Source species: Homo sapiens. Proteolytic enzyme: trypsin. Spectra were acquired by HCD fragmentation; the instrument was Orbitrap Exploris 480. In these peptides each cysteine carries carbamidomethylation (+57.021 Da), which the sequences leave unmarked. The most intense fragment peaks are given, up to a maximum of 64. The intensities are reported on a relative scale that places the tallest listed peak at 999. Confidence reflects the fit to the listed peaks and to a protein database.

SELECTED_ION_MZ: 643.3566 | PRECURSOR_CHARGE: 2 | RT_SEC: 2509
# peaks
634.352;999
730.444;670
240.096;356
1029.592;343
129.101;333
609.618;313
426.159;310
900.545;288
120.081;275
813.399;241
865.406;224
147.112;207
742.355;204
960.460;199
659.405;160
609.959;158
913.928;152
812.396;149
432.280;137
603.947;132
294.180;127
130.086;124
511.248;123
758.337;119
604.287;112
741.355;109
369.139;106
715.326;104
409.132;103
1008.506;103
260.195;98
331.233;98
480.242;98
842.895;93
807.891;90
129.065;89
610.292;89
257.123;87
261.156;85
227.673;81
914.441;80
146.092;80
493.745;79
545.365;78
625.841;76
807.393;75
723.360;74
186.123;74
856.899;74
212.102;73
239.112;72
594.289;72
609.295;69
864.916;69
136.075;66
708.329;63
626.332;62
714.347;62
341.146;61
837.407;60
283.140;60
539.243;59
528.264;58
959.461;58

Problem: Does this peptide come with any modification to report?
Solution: No reportable modification.

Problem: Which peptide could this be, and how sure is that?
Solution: QQEGIANITALK [confident, 99%]

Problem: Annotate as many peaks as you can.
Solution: 129.101 -> y1-H2O | 130.086 -> y1-NH3 | 147.112 -> y1 | 239.112 -> b2-H2O | 240.096 -> b2-NH3 | 257.123 -> b2 | 260.195 -> y2 | 331.233 -> y3 | 369.139 -> b3-NH3 | 426.159 -> b4-NH3 | 432.280 -> y4 | 539.243 -> b5-NH3 | 545.365 -> y5 | 609.295 -> b6-H2O | 634.352 -> parent-H2O^2+ | 659.405 -> y6 | 730.444 -> y7 | 741.355 -> b7 | 837.407 -> b8-NH3 | 900.545 -> y9 | 1008.506 -> b10-H2O | 1029.592 -> y10

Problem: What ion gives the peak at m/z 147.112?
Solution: It is y1 at m/z 147.112: the last residue (K), charge 1+.